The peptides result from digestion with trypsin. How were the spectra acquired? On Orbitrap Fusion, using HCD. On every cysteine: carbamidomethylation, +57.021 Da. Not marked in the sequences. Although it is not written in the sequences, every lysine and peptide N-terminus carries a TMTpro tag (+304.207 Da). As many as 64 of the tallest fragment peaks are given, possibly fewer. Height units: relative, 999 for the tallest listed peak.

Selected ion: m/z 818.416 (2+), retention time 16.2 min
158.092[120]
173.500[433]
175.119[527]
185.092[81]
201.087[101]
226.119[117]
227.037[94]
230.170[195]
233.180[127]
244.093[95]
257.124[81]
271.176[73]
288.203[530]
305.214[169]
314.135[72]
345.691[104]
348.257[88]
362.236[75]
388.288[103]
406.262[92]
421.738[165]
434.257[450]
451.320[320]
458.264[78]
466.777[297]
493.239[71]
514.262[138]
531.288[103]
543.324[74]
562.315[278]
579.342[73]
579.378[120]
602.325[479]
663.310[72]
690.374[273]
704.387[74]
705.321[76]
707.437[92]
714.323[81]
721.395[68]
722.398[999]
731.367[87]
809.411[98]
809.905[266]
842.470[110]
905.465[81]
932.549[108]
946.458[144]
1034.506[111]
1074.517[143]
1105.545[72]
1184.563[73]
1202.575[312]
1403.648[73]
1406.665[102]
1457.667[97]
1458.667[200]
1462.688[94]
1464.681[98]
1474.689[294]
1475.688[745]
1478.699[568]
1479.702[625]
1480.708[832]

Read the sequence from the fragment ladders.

A precursor at m/z 818.416 with charge 2+ means a neutral mass of 1634.817 Da.

y ladder as read from the C-terminus, with water plus a proton (19.018) as the base:
y1 175.119: +156.101 = R
y2 288.203: +113.084 = L/I
y4 531.288: +243.085 = a gap (could be D + Q, or E + N, or G + W, in either order)
y5 602.325: +71.037 = A
y6 731.367: +129.042 = E
y8 946.458: +215.091 = a gap (could be N + T, or Q + S, in either order)
y9 1074.517: +128.059 = Q
y10 1202.575: +128.058 = Q
Delta (MH+ - last y): 433.25 = E with the terminal +304.21

Start at 1.007 (a proton) and follow the b series from the N-terminus:
b1 434.257: +433.250 = E with the terminal +304.21
b2 562.315: +128.058 = Q
b3 690.374: +128.059 = Q
b5 905.465: +215.091 = a gap (could be N + T, or Q + S, in either order)
b6 1034.506: +129.041 = E
b7 1105.545: +71.039 = A

Putting the steps together: EQQ[215.091]EA[243.085]LR. This is not a full sequence. Leu and Ile weigh the same, so both are written L.

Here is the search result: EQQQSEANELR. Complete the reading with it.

QS accounts for the 215.091 gap (calc. 215.091).
NE accounts for the 243.085 gap (calc. 243.086).
Whole peptide: calculated 1634.818 Da, measured 1634.817.

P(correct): 0.99
Peak annotations: 158.092 is y(1)-17, 175.119 is y(1), 271.176 is y(2)-17, 288.203 is y(2), 305.214 is cleaved tag, 406.262 is a(1), 434.257 is b(1), 514.262 is y(4)-17, 531.288 is y(4), 562.315 is b(2), 602.325 is y(5), 690.374 is b(3), 731.367 is y(6), 809.411 is p-18(2+), 809.905 is p-17(2+), 905.465 is b(5), 946.458 is y(8), 1034.506 is b(6), 1074.517 is y(9), 1105.545 is b(7), 1184.563 is y(10)-18, 1202.575 is y(10)